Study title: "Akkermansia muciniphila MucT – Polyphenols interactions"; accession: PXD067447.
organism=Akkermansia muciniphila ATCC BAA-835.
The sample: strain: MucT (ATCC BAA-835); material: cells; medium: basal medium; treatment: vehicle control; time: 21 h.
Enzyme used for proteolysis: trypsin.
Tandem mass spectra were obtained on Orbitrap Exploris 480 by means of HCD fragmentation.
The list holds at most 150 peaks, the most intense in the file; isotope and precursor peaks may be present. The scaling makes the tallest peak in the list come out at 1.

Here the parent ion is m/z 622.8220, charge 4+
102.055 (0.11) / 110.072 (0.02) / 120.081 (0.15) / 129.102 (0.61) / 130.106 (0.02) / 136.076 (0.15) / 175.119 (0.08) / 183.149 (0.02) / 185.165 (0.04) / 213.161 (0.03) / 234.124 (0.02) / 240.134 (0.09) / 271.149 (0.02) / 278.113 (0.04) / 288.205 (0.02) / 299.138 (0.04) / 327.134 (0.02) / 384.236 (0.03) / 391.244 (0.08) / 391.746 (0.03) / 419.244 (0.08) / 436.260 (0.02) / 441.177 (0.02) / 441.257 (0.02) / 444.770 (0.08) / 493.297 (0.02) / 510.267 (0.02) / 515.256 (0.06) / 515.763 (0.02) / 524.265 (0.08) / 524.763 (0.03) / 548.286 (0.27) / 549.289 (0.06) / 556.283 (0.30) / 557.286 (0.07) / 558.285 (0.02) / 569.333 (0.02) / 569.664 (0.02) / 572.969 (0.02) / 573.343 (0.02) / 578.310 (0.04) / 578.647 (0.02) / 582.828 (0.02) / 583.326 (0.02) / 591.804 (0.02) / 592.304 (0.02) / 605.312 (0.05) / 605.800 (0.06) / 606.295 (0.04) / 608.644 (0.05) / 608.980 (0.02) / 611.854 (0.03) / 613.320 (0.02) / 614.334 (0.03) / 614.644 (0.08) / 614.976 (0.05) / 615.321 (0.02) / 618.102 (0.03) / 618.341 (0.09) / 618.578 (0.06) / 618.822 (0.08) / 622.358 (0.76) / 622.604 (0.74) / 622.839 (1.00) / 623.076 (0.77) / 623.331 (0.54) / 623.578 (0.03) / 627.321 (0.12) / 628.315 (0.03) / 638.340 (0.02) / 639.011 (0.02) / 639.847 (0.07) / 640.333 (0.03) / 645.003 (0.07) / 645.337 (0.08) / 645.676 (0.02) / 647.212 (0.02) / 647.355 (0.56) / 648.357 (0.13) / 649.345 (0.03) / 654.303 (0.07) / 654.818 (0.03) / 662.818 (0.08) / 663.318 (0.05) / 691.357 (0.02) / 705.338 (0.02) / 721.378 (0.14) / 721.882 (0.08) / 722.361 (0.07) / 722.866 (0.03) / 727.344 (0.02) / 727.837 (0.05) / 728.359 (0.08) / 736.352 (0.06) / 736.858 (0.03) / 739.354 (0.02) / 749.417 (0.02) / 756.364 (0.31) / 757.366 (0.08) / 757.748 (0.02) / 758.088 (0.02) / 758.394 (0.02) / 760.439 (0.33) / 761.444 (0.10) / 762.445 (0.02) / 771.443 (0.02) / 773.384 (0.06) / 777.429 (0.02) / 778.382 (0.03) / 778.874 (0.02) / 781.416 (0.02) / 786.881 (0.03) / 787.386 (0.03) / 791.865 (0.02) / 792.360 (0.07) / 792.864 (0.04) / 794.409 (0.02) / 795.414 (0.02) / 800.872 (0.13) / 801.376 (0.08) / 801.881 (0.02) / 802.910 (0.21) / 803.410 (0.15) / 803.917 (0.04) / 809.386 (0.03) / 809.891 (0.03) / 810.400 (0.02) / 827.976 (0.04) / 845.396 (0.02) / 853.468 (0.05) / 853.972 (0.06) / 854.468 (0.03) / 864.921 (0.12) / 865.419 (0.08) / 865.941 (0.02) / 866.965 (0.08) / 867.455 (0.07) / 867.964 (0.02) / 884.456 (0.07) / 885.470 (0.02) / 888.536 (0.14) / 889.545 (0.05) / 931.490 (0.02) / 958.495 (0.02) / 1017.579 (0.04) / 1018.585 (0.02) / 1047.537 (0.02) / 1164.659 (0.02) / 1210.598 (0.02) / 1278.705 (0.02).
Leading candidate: RNIGDAEKYYNFEKIVEMIR
Match probability: 99%
Mods: none
Error: +0.3 ppm
Share of listed intensity explained: 47%
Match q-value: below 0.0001
Fragment matches: 102.06 [immonium E] | 120.08 [immonium F] | 136.08 [immonium Y] | 175.12 [y1] | 185.17 [internal-IV-CO] | 213.16 [internal-IV] | 271.15 [b2] | 278.11 [internal-YN] | 288.21 [y2] | 299.14 [internal-YY-CO] | 327.13 [internal-YY] | 384.24 [b3] | 419.24 [y3] | 436.26 [y7-NH3²⁺] | 441.18 [internal-YYN] | 441.26 [b4] | 444.77 [y7²⁺] | 515.26 [b9-H2O²⁺] | 524.27 [b9²⁺] | 524.76 [b9²⁺ M+1] | 548.29 [y4] | 549.29 [y4 M+1] | 556.28 [b5] | 557.29 [b5 M+1] | 558.29 [b5 M+2] | 578.31 [y13³⁺] | 578.65 [y13³⁺ M+1] | 582.83 [y9²⁺] | 583.33 [y9²⁺ M+1] | 605.80 [b10²⁺] | 614.64 [b15³⁺] | 614.98 [b15³⁺ M+1] | 627.32 [b6] | 639.85 [y10²⁺] | 645.00 [y15³⁺] | 645.34 [y15³⁺ M+1] | 645.68 [y15³⁺ M+2] | 647.36 [y5] | 648.36 [y5 M+1] | 654.30 [b11-NH3²⁺] | 662.82 [b11²⁺] | 663.32 [b11²⁺ M+1] | 721.38 [y11²⁺] | 721.88 [y11²⁺ M+1] | 727.34 [b12-H2O²⁺] | 727.84 [b12-NH3²⁺] | 736.35 [b12²⁺] | 736.86 [b12²⁺ M+1] | 756.36 [b7] | 757.37 [b7 M+1] | 760.44 [y6] | 761.44 [y6 M+1] | 762.45 [y6 M+2] | 791.87 [b13-H2O²⁺] | 792.36 [b13-NH3²⁺] | 792.86 [b13-NH3²⁺ M+1] | 800.87 [b13²⁺] | 801.38 [b13²⁺ M+1] | 801.88 [b13²⁺ M+2] | 802.91 [y12²⁺] | 803.41 [y12²⁺ M+1] | 803.92 [y12²⁺ M+2] | 864.92 [b14²⁺] | 865.42 [b14²⁺ M+1] | 866.97 [y13²⁺] | 884.46 [b8] | 888.54 [y7] | 889.55 [y7 M+1] | 931.49 [y14²⁺] | 958.50 [y15-NH3²⁺] | 1017.58 [y8] | 1018.59 [y8 M+1] | 1210.60 [b10]